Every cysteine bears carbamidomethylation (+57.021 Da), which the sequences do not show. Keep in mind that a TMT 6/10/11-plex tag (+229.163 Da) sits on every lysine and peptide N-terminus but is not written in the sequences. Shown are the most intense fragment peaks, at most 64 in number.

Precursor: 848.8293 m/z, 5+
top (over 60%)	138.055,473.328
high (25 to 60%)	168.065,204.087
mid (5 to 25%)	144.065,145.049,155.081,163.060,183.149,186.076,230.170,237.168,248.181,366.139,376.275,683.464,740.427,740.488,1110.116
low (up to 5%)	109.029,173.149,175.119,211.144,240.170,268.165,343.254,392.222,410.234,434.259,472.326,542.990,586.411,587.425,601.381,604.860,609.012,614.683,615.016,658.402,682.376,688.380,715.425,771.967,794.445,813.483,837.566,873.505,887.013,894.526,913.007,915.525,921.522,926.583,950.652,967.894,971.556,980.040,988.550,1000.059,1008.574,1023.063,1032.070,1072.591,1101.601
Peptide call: none found
Measured neutral mass: 4239.110 Da

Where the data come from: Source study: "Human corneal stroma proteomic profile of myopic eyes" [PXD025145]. The specimen is from Homo sapiens. The sample: run type: fraction series; material: corneal stroma tissue (surgical lenticule); clinical group: myopia; tmt channels: low myopia (3 pools) and high myopia (3 pools); fraction: fraction 14. Proteins were cut into peptides with trypsin. Spectra were recorded on Q Exactive using HCD fragmentation.